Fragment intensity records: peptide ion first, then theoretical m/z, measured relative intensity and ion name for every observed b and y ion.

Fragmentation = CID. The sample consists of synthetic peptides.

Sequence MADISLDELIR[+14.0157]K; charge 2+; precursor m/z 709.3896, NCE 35
203.085 2 b2
317.230 10 y2
318.112 43 b3
430.314 9 y3
431.196 10 b4
450.779 3 y7++
518.228 9 b5
543.398 17 y4
608.351 44 y10++
631.312 6 b6
636.337 5 b11++
643.869 22 y11++
672.440 64 y5
746.339 15 b7
787.467 50 y6
875.382 4 b8
900.551 36 y7
987.583 100 y8
988.466 33 b9
1100.667 8 y9
1101.550 6 b10
1215.694 10 y10
1271.666 9 b11
1286.731 2 y11

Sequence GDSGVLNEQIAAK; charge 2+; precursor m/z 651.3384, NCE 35
218.150 7 y2
260.088 2 b3
289.187 19 y3
317.109 3 b4
402.271 11 y4
416.178 30 b5
443.753 1 y8++
521.798 3 y10++
529.262 24 b6
530.330 17 y5
565.314 13 y11++
643.305 7 b7
659.372 15 y6
772.347 3 b8
773.415 53 y7
886.499 100 y8
900.406 5 b9
985.568 6 y9
1013.490 14 b10
1042.589 4 y10
1084.527 11 b11
1155.564 12 b12

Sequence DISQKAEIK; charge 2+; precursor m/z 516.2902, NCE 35
147.113 2 y1
229.118 15 b2
260.197 69 y2
294.689 1 y5++
316.150 4 b3
358.719 2 y6++
386.695 2 b7++
389.239 5 y3
402.235 100 y7++
443.237 6 b8++
444.209 6 b4
458.777 90 y8++
460.277 21 y4
572.304 3 b5
588.372 16 y5
643.341 7 b6
716.430 9 y6
772.384 80 b7
803.462 65 y7
885.468 22 b8

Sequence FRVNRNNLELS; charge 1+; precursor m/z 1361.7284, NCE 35
673.389 22 b5
689.346 4 y6
787.432 4 b6
901.475 11 b7
1014.559 74 b8
1058.559 4 y9
1143.602 26 b9
1256.686 100 b10

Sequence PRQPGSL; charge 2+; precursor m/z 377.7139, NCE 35
132.102 17 y1
219.134 33 y2
240.140 2 b4++
254.161 43 b2
268.651 15 b5++
276.155 3 y3
312.167 100 b6++
329.188 3 y6++
373.208 13 y4
382.220 9 b3
479.272 6 b4
501.267 13 y5
536.294 41 b5
623.326 45 b6
657.368 7 y6

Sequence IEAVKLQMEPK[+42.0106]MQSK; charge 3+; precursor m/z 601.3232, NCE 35
243.134 10 b2
314.171 2 b3
380.705 9 y6++
413.239 2 b4
493.244 2 y4
510.746 1 y8++
521.784 6 b9++
631.318 1 y10++
695.365 4 y11++
744.899 5 y12++
760.402 19 y6
780.418 100 y13++
782.477 2 b7
844.939 16 y14++
889.445 2 y7
913.518 1 b8
1042.560 4 b9

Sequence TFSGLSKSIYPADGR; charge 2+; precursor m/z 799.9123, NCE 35
232.140 19 y2
249.123 1 b2
336.155 3 b3
347.167 2 y3
393.177 5 b4
404.714 2 b8++
418.204 3 y4
439.722 2 y8++
461.256 7 b9++
503.769 2 y9++
506.261 11 b5
515.257 58 y5
547.285 6 y10++
591.314 1 b11++
593.293 8 b6
603.828 5 y11++
626.832 10 b12++
632.338 12 y12++
675.854 25 y13++
678.321 65 y6
684.346 3 b13++
712.856 6 b14++
721.388 17 b7
749.388 9 y14++
791.405 100 y7
808.420 6 b8
878.437 97 y8
921.504 20 b9
1006.532 33 y9
1084.567 33 b10
1093.564 53 y10
1181.620 2 b11
1206.648 5 y11
1252.657 2 b12
1263.669 7 y12
1350.701 9 y13
1367.684 45 b13
1424.706 5 b14

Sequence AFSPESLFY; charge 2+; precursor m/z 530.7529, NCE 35
182.081 52 y1
219.113 7 b2
306.145 27 b3
329.150 74 y2
442.234 22 y3
619.272 20 b6
658.308 2 y5
732.356 58 b7
755.361 46 y6
842.393 8 y7
879.425 100 b8

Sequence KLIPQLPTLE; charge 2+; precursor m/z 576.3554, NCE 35
242.186 3 b2
261.145 3 y2
355.270 77 b3
446.287 2 b8++
452.323 1 b4
459.245 29 y4
502.829 11 b9++
693.466 28 b6
700.388 1 y6
797.440 100 y7
891.566 6 b8
910.524 3 y8
1004.650 8 b9

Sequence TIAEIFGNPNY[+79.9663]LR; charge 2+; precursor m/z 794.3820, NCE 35
286.176 3 b3
288.203 6 y2
415.219 12 b4
457.200 1 y7++
528.303 13 b5
530.734 3 y8++
531.233 4 y3
587.276 4 y9++
645.276 3 y4
651.798 7 y10++
675.371 17 b6
687.316 34 y11++
732.393 13 b7
742.328 100 y5
846.436 18 b8
856.371 39 y6
913.393 88 y7
943.488 1 b9
1057.531 2 b10
1060.461 86 y8
1173.545 19 y9
1300.561 8 b11
1302.588 4 y10
1373.625 5 y11
1413.645 5 b12

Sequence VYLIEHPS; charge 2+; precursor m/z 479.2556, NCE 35
203.103 2 y2
235.106 40 y4++
263.139 45 b2
340.162 4 y3
348.190 5 y6++
376.223 23 b3
429.721 3 y7++
469.204 25 y4
489.307 4 b4
582.288 34 y5
618.350 2 b5
695.372 100 y6
755.409 3 b6
858.436 3 y7

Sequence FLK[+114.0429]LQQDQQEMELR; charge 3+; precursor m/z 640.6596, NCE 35
261.160 11 b2
288.203 25 y2
339.168 3 y5++
372.724 8 b5++
403.197 7 y6++
417.246 30 y3
436.753 11 b6++
467.227 19 y7++
494.267 31 b7++
503.298 29 b3
524.740 10 y8++
548.286 53 y4
558.296 33 b8++
588.769 30 y9++
616.382 37 b4
622.325 92 b9++
652.799 9 y10++
677.329 72 y5
686.846 37 b10++
709.341 36 y11++
744.440 33 b5
752.367 19 b11++
805.387 50 y6
816.888 19 b12++
830.410 100 y12++
872.499 20 b6
873.430 24 b13++
886.952 6 y13++
933.446 11 y7
987.526 17 b7
1048.473 16 y8
1115.584 10 b8
1176.531 2 y9

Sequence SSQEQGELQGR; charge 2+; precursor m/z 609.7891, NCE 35
175.071 2 b2
232.140 35 y2
303.130 4 b3
360.199 38 y3
394.206 2 y7++
432.173 22 b4
473.283 56 y4
522.757 47 y9++
560.231 27 b5
566.273 5 y10++
602.326 16 y5
617.253 2 b6
659.347 100 y6
746.295 20 b7
787.406 51 y7
859.379 18 b8
916.448 39 y8
987.438 30 b9
1044.459 7 b10